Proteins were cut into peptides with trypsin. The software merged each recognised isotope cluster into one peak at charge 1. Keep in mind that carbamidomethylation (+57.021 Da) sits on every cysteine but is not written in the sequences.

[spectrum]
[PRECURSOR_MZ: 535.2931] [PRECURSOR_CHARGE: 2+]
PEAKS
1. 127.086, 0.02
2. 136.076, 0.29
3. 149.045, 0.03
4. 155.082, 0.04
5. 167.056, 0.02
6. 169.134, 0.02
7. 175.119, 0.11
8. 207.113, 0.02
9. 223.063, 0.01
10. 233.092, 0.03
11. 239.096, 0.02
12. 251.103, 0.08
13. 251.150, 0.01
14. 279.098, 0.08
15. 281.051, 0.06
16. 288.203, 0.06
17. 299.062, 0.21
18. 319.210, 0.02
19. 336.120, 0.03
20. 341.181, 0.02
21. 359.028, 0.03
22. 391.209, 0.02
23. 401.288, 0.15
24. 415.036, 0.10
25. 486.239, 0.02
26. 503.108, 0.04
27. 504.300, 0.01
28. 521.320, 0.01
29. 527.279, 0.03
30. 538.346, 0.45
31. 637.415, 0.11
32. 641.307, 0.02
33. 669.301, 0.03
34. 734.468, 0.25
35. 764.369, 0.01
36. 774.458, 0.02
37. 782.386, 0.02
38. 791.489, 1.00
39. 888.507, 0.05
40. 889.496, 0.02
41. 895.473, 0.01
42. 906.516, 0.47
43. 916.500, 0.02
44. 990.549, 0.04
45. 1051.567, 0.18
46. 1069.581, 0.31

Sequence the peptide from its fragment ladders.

Precursor (2+) at m/z 535.2931: neutral mass 1068.572 Da.

y ions: C-terminus first, starting mass water plus a proton (19.018):
y1 175.119: +156.101 = R
y2 288.203: +113.084 = L/I
y3 401.288: +113.085 = L/I
y4 538.346: +137.058 = H
y5 637.415: +99.069 = V
y6 734.468: +97.053 = P
y7 791.489: +57.021 = G
y8 906.516: +115.027 = D
Between the last y ion and the whole peptide (MH+): 163.06 = Y

For the b series, read from the N-terminus and start from a proton (1.007):
b2 279.098: +278.091 = perhaps D + Y, or F + M, or M + M(+15.99) (order unknown)
b3 336.120: +57.022 = G
b? 669.301: +333.181 = a stretch that the mass alone does not identify
b? 782.386: +113.085 = L/I
b? 895.473: +113.087 = L/I
The gap from the last b ion to the whole peptide (MH+, less water) is 156.10, which corresponds to R

The peptide in the match is YDGPVHLIR, at 1068.572 Da by calculation. The masses do not tell L from I, so that choice is not read from the ladders.

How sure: confident
Annotated peaks: 127.086 [internal GP-CO], 136.076 [immonium Y], 155.082 [internal GP], 175.119 [y(1)], 251.103 [a(2)], 251.150 [internal HL], 279.098 [b(2)], 288.203 [y(2)], 319.210 [y(5)²⁺], 336.120 [b(3)], 391.209 [internal GPVH], 401.288 [y(3)], 521.320 [y(4)-NH3], 538.346 [y(4)], 637.415 [y(5)], 641.307 [a(6)], 669.301 [b(6)], 734.468 [y(6)], 764.369 [b(7)-H2O], 774.458 [y(7)-NH3], 782.386 [b(7)], 791.489 [y(7)], 888.507 [y(8)-H2O], 889.496 [y(8)-NH3], 895.473 [b(8)], 906.516 [y(8)], 1069.581 [precursor]